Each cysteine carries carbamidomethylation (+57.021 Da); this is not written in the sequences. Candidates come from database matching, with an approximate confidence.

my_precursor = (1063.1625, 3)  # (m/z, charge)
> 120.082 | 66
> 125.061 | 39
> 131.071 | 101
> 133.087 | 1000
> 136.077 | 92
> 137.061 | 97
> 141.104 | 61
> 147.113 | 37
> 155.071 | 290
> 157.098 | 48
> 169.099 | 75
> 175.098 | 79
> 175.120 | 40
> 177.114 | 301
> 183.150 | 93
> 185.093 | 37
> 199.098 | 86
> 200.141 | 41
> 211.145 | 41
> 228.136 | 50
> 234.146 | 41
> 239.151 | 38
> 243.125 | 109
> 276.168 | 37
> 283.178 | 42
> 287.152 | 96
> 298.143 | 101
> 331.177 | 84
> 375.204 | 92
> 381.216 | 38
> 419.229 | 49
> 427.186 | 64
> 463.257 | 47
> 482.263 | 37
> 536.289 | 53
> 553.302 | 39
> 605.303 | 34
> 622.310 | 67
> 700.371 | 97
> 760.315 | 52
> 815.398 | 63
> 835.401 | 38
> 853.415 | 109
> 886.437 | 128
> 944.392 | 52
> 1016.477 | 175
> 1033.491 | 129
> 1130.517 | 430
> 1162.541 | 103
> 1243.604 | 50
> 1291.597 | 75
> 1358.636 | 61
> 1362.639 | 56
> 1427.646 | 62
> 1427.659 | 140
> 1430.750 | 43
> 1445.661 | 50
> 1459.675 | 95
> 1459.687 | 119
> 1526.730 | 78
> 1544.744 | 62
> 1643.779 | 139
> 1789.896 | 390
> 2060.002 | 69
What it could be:
- PLSTHSTEYNLDSVPSPAEEFADFATFSK (confidence 99%)
Modifications: none
Formula: C143H207N33O50
Calculated monoisotopic mass: 3186.4670 Da
Share of listed intensity explained: 42%
Species: Homo sapiens
What each peak is: 147.113 (y1), 234.146 (y2), 381.216 (y3), 482.263 (y4), 553.302 (y5), 700.371 (y6), 815.398 (y7), 886.437 (y8), 1033.491 (y9), 1162.541 (y10), 1291.597 (y11), 1362.639 (y12), 1459.675 (y13), 1643.779 (y15), 211.145 (b2), 536.289 (b5), 853.415 (b8), 1016.477 (b9), 1130.517 (b10), 1243.604 (b11), 622.310 (b11²⁺), 1358.636 (b12), 1445.661 (b13), 1544.744 (b14), 605.303 (b6-H2O), 835.401 (b8-H2O), 1427.646 (b13-H2O), 1526.730 (b14-H2O), 183.150 (a2), 298.143 (int PAE), 427.186 (int PAEE), 120.082 (imm. F), 136.077 (imm. Y)

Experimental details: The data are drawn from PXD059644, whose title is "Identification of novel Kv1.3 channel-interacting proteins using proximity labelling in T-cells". The biological material was derived from Homo sapiens. Experimental condition: strain: Jurkat clone E6-1; material: cells; medium: RPMI-1640 with 10% FBS. Digest: trypsin. Acquisition instrument: Q Exactive. The software merged each recognised isotope cluster into one peak at charge 1.